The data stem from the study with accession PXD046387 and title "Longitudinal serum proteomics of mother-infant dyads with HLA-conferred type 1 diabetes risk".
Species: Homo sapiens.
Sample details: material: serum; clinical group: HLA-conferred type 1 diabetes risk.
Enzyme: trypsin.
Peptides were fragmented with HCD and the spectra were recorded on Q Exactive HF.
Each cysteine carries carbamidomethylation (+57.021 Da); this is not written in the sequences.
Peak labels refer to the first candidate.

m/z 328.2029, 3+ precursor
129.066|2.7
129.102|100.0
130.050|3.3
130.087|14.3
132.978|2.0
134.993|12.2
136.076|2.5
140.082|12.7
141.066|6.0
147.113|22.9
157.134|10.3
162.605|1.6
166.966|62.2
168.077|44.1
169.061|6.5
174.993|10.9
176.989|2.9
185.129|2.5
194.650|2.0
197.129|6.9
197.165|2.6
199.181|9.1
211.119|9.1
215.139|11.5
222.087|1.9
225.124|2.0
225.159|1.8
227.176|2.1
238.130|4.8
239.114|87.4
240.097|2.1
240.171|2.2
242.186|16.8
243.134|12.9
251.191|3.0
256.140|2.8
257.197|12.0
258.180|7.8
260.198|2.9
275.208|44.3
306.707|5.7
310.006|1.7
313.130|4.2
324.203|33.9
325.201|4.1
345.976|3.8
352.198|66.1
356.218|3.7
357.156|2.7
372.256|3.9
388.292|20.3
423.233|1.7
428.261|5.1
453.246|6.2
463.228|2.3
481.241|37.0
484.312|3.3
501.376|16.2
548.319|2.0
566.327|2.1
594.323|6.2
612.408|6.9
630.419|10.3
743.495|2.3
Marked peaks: 147.113: y(1), 275.208: y(2), 388.292: y(3), 194.650: y(3)(2+), 501.376: y(4), 251.191: y(4)(2+), 630.419: y(5), 743.495: y(6), 372.256: y(6)(2+), 169.061: b(2), 240.097: b(3), 129.102: y(1)-18, 130.087: y(1)-17, 257.197: y(2)-18, 258.180: y(2)-17, 612.408: y(5)-18, 306.707: y(5)-18(2+), 222.087: b(3)-18, 141.066: a(2), 356.218: int. LEL, 484.312: int. ELIK
Putative IDs:
  (pyro)-QGALELIKK (near certain, 99%)
Formula: C45H79N11O13
Calculated monoisotopic mass: 981.5859 Da
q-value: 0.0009
Protein match: Complement C3 (C3, P01024)
Protein positions: 1043-1051
Neutral mass: 981.587 Da
Order not fixed by the main ion series: Q1-G2